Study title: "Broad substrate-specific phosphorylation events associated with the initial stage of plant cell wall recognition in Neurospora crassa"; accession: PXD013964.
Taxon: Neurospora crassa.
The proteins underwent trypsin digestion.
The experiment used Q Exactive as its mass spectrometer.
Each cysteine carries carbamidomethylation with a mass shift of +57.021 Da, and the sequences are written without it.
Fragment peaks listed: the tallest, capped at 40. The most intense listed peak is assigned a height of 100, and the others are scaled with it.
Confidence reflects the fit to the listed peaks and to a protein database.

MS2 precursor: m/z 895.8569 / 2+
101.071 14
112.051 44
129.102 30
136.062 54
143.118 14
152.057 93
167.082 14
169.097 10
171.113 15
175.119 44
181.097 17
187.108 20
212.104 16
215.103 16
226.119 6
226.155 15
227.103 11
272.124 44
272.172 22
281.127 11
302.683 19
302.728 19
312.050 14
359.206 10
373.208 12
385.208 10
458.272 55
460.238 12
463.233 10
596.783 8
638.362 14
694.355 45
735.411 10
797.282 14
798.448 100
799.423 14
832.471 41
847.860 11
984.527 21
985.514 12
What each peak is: y1 +R 175.12, y4 +PSV 458.27, b2 +DV 215.10, b3 +G 272.12, b4 +I 385.21, y6-H3PO4 638.36, y7-H3PO4 735.41, y8-H3PO4 832.47, a2 187.11, Q immonium 101.07
Sequence: DVGIQT[Phospho]S[Phospho]PPPT[Phospho]PSVR, probability 95%
Modified residues: phosphorylation on T6, phosphorylation on S7 and phosphorylation on T11 | Mass error: -5.5 ppm | Protein's organism: Neurospora crassa | Measured neutral mass: 1789.699 Da | Order taken from the database: D1-V2, Q5-T11, P12-V14